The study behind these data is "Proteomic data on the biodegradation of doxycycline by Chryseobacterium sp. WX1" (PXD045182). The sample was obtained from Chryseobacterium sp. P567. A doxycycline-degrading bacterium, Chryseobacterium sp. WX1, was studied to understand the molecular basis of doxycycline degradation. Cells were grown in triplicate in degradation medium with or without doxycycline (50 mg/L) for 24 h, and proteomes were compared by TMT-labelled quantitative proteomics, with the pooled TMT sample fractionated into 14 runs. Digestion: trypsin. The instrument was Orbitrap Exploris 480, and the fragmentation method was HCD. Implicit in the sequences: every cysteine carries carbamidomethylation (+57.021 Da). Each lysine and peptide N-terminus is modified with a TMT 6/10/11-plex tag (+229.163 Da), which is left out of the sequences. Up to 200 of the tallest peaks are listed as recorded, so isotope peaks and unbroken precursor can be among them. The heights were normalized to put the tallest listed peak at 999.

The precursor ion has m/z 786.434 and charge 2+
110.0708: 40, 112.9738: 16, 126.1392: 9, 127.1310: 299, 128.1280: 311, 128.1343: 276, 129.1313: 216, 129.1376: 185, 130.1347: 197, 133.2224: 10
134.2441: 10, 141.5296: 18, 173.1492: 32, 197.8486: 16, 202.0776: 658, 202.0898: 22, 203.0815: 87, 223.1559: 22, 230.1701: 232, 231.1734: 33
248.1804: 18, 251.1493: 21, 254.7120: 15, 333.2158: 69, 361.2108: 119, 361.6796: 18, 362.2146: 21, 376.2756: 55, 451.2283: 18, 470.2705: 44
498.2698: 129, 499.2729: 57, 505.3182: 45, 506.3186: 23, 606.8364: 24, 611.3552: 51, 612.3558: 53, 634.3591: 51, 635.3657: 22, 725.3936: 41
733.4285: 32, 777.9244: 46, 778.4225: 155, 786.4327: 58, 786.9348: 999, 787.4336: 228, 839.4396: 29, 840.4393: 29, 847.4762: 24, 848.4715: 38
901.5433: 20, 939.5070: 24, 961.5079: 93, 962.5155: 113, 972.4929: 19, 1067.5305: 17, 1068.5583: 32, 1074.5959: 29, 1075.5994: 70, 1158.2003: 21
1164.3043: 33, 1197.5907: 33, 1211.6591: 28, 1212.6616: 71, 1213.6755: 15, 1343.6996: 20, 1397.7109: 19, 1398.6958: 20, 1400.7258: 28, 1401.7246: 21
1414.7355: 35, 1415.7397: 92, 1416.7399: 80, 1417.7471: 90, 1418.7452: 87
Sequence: MHINNVEEK, confident, 99%
Modifications: only the fixed ones
Formula: C62[13C]8H116N16[15N]2O20S
Calculated monoisotopic mass: 1570.8543 Da
Share of listed intensity explained: 47%
Bond coverage: 8 of 8
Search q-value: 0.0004
Cleavage: one end was not made by the enzyme
Peak labels:
- H immonium, 110.0708
- reporter ion, 127.1310
- reporter ion, 128.1280
- reporter ion, 128.1343
- reporter ion, 129.1313
- reporter ion, 129.1376
- reporter ion, 130.1347
- tag ion, 230.1701
- tag ion isotope, 231.1734
- a1, 333.2158
- b1, 361.2108
- b1 isotope, 362.2146
- y1, 376.2756
- a2, 470.2705
- b2, 498.2698
- b2 isotope, 499.2729
- y2, 505.3182
- y2 isotope, 506.3186
- b3, 611.3552
- y3, 634.3591
- y3 isotope, 635.3657
- b4, 725.3936
- y4, 733.4285
- precursor-NH3++, 777.9244
- precursor++, 786.4327
- b5, 839.4396
- b5 isotope, 840.4393
- y5, 847.4762
- y6, 961.5079
- y6 isotope, 962.5155
- y7, 1074.5959
- y8, 1211.6591